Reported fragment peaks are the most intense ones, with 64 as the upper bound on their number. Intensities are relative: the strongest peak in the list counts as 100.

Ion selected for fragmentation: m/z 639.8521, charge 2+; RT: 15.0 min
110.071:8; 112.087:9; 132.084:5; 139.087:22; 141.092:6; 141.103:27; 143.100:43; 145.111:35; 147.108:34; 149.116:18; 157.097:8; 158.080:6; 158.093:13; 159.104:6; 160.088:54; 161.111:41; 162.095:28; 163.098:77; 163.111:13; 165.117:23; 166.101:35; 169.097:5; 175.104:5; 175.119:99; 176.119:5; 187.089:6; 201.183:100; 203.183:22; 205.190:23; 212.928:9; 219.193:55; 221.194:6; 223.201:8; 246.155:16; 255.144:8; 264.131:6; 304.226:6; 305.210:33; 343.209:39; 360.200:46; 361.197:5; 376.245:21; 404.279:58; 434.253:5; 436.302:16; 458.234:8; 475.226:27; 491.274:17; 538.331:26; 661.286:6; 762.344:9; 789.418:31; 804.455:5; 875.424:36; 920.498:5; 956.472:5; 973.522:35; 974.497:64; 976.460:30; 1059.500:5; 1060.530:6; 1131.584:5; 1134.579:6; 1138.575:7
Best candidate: (itraq8)-VLTADDANR
Assignment confidence: 0.99
Precursor error: +1.1 ppm
Explained intensity: 23%
Bond coverage: 6 of 8
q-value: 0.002
From protein: Myotrophin (A0A3Q1EQK5)
Species: Acanthochromis polyacanthus
Precursor neutral mass: 1277.690 Da
Annotated peaks: [(175.119, "y(1)"), (404.279, "b(1)"), (360.200, "y(3)"), (875.424, "y(8)"), (305.210, "whole tag"), (475.226, "y(4)"), (158.093, "y(1)-NH3"), (762.344, "y(7)"), (112.087, "R-NH3 immonium"), (661.286, "y(6)")]

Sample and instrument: Sample origin: Acanthochromis polyacanthus. Recorded for this sample: material: whole brain; time: juvenile, 5 weeks old; extract: protein, tryptic peptides, SCX fractionated; mixed channels: control and elevated CO2 (short-term, long-term, inter-generational) for sensitive and tolerant parental phenotypes. Protein digestion was performed with trypsin. Acquisition was done on Q Exactive HF.